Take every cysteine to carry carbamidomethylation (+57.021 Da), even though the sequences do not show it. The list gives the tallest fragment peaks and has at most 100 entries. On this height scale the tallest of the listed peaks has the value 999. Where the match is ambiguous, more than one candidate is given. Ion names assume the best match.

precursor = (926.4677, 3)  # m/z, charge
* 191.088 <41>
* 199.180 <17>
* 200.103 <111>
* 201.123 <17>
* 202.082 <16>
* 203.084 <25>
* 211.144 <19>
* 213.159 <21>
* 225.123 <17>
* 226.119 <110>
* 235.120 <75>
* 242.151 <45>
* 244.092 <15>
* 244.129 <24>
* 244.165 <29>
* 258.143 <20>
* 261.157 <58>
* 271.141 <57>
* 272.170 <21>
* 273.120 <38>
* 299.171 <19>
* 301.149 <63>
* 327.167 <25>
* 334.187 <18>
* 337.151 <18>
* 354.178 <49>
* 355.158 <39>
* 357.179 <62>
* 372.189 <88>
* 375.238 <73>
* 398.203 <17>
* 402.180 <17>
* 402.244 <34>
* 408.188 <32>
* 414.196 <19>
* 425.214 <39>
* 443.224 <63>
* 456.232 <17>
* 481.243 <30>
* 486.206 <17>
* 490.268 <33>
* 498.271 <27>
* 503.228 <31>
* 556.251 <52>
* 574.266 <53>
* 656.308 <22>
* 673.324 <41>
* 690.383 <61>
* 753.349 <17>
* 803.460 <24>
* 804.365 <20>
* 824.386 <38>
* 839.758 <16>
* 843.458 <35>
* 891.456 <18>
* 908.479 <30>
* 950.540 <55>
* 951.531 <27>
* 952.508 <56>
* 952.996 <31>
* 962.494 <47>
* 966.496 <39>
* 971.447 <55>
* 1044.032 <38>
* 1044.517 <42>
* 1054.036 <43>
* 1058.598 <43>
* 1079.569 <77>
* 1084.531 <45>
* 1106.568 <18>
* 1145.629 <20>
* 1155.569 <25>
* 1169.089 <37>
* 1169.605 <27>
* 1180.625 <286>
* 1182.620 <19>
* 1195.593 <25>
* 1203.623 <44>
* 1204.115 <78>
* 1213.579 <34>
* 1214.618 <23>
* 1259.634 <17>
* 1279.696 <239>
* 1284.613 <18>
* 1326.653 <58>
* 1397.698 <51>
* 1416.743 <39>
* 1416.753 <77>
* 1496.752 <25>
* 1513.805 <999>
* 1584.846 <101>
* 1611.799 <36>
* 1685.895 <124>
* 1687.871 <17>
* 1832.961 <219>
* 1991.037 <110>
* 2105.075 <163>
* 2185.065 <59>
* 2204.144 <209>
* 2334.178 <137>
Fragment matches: {"200.103": "internal AQ", "201.123": "internal VT", "202.082": "internal NS", "203.084": "internal AM", "226.119": "b_3-H2O", "235.120": "internal PH", "244.129": "b_3", "271.141": "internal AQA", "273.120": "internal NSA", "301.149": "internal TAQ", "334.187": "internal PHV", "354.178": "b_4-H2O", "355.158": "b_4-NH3", "372.189": "b_4", "375.238": "y_3", "402.180": "internal AQAM", "425.214": "b_5-H2O", "443.224": "b_5", "490.268": "y_4", "556.251": "b_6-H2O", "574.266": "b_6", "656.308": "b_7-NH3", "690.383": "y_6", "803.460": "y_7", "843.458": "y_15++", "908.479": "y_16-NH3++", "950.540": "y_8", "952.508": "y_17++", "1044.032": "y_19-H2O++", "1044.517": "b_20++", "1079.569": "y_9", "1180.625": "y_10", "1203.623": "y_22++", "1204.115": "y_22++ M+1", "1279.696": "y_11", "1416.753": "y_12", "1513.805": "y_13", "1584.846": "y_14", "1685.895": "y_15", "1832.961": "y_16", "1991.037": "y_18", "2105.075": "y_19", "2204.144": "y_20"}
Match: ATAQAMVNSAFTAPHVTEFITVDVTR (confidence 0.99)
PTMs: none; Formula: C122H193N33O39S; Mass error: -1.5 ppm; Share of listed intensity explained: 70%; Bond coverage: 20 of 25; Taxon: Streptomyces rimosus; Order not shown by the fragments: A1-A3, T21-V22, V24-R26

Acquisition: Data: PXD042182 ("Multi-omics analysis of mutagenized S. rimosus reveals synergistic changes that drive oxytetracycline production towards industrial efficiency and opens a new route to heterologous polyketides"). Sample species: Streptomyces rimosus subsp. rimosus. Sample details: material: cells. Protein digestion was performed with trypsin. The data come from Q Exactive HF. Fragment peaks have been charge-reduced to 1+ wherever their charge could be determined.